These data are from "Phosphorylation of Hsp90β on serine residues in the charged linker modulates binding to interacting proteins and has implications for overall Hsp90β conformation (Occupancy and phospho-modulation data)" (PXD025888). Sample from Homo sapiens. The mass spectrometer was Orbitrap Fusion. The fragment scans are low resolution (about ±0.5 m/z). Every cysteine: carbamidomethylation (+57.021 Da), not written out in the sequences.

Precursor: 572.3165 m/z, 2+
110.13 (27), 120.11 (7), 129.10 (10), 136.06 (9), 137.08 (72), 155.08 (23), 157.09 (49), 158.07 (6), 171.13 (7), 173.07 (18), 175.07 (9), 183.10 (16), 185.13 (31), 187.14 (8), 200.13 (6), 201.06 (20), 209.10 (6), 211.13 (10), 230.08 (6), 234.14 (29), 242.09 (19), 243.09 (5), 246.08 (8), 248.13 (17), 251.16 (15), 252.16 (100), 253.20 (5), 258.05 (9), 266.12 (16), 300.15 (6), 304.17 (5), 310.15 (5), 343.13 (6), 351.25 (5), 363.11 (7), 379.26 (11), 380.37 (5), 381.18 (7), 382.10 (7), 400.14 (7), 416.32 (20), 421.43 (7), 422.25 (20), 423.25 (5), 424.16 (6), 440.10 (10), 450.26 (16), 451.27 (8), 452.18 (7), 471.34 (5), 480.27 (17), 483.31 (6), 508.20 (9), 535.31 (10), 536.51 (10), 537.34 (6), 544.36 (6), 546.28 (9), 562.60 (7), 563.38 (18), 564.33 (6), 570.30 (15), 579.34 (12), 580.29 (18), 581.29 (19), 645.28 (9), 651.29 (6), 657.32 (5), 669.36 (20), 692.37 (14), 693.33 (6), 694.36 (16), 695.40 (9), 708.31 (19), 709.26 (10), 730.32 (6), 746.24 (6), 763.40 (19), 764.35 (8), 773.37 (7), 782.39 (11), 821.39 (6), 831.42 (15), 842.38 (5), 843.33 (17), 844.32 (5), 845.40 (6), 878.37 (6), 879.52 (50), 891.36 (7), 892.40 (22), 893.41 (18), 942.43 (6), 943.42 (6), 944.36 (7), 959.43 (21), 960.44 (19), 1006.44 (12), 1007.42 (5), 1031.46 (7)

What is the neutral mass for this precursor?
M = (m/z − 1.00728) × 2 = 1142.618 Da.

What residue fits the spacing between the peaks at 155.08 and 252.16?
The gap is 97.08, which matches proline (P), residue mass 97.05.

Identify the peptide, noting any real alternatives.
ALGAHLEAEPK[+8.0142] (prob. 0.99)

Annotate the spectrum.
155.08 [y1], 252.16 [y2], 381.18 [y3], 581.29 [y5], 694.36 [y6], 831.42 [y7], 416.32 [y7++], 959.43 [y9], 480.27 [y9++], 185.13 [b2], 242.09 [b3], 450.26 [b5], 692.37 [b7], 763.40 [b8], 892.40 [b9], 137.08 [y1-H2O], 234.14 [y2-H2O], 363.11 [y3-H2O], 942.43 [y9-NH3], 157.09 [a2], 422.25 [a5], 535.31 [a6], 110.13 [immonium H], 693.33 [b7 13C], 695.40 [y6 13C], 764.35 [b8 13C]

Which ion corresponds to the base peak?
Assignment for m/z 252.16: y2, i.e. the last 2 residues (PK), charge 1+.

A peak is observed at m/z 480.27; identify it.
m/z 480.27: y9++, the last 9 residues (GAHLEAEPK), charge 2+.